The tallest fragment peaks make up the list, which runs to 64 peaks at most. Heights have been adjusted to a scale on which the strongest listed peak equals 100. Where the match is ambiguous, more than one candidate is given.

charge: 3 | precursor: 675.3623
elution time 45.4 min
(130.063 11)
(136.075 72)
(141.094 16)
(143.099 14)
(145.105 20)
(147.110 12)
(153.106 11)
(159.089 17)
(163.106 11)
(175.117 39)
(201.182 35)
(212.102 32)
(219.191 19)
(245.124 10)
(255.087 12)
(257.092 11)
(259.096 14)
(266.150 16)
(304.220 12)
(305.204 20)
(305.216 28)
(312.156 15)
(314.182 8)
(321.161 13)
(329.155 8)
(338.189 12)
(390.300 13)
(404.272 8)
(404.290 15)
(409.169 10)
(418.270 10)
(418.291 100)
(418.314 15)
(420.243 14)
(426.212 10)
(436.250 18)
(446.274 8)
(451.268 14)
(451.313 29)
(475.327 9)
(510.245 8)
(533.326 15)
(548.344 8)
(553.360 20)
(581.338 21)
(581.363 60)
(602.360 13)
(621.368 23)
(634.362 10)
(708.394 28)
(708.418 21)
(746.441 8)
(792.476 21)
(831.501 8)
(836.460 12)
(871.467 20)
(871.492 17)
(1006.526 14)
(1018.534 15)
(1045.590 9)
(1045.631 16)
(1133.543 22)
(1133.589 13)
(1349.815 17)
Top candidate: [iTRAQ8plex]-LYPNVDFYSGIIYR (confidence 0.50); [iTRAQ8plex]-LYPNVDFYSGLIYR (confidence 0.50)
Leucine and isoleucine cannot be told apart here.
Assigned peaks (top candidate):
(130.063 11) (?)
(136.075 72) (imm. Y)
(141.094 16) (?)
(143.099 14) (?)
(145.105 20) (?)
(147.110 12) (?)
(153.106 11) (?)
(159.089 17) (?)
(163.106 11) (?)
(175.117 39) (y1)
(201.182 35) (?)
(212.102 32) (?)
(219.191 19) (?)
(245.124 10) (?)
(255.087 12) (?)
(257.092 11) (?)
(259.096 14) (?)
(266.150 16) (?)
(304.220 12) (?)
(305.204 20) (?)
(305.216 28) (?)
(312.156 15) (?)
(314.182 8) (?)
(321.161 13) (y2-NH3)
(329.155 8) (?)
(338.189 12) (y2)
(390.300 13) (a1)
(404.272 8) (?)
(404.290 15) (?)
(409.169 10) (?)
(418.270 10) (?)
(418.291 100) (b1)
(418.314 15) (?)
(420.243 14) (?)
(426.212 10) (?)
(436.250 18) (?)
(446.274 8) (?)
(451.268 14) (y3)
(451.313 29) (?)
(475.327 9) (?)
(510.245 8) (?)
(533.326 15) (?)
(548.344 8) (?)
(553.360 20) (a2)
(581.338 21) (?)
(581.363 60) (b2)
(602.360 13) (?)
(621.368 23) (y5)
(634.362 10) (?)
(708.394 28) (y6)
(708.418 21) (?)
(746.441 8) (?)
(792.476 21) (?)
(831.501 8) (?)
(836.460 12) (?)
(871.467 20) (y7)
(871.492 17) (?)
(1006.526 14) (?)
(1018.534 15) (y8)
(1045.590 9) (?)
(1045.631 16) (?)
(1133.543 22) (y9)
(1133.589 13) (?)
(1349.815 17) (?)

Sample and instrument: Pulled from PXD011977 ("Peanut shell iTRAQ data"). The sample derives from Arachis hypogaea. Conditions of this sample: run type: fraction series; material: shell; extract: high-pH reversed-phase peptide fraction; itraq channels: mixed treatment conditions. Cleaved with trypsin. The mass spectrometer was TripleTOF 5600.